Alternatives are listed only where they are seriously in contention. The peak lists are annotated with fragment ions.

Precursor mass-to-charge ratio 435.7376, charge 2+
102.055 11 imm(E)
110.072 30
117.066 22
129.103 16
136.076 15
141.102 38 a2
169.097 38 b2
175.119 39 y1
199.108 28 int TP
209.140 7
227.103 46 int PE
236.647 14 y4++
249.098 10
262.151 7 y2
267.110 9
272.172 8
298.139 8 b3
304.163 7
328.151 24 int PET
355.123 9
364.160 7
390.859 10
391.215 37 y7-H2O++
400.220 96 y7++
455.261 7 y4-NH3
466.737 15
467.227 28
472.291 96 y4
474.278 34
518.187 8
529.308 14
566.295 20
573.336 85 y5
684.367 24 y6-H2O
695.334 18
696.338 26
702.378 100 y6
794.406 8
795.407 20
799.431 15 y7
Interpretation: APETPLSR
Probability correct: 0.99
Molecular formula: C37H63N11O13
Theoretical neutral mass: 869.4607 Da
Precursor mass error: -0.0 ppm
Share of listed intensity explained: 68%
Bonds covered: 6 of 7
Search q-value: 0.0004
From protein: IQ domain-containing protein N (IQCN, Q9H0B3)
Organism: Homo sapiens
Observed mass: 869.461 Da
Residues whose order the peaks leave open: P5-L6

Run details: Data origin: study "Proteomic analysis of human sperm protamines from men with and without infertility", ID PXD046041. The sample originates from Homo sapiens. Sample details: material: sperm; extract: acid-extracted protamines, gel bands of protamine 1 and 2. Cleaved with trypsin. These spectra were measured on Orbitrap Fusion Lumos.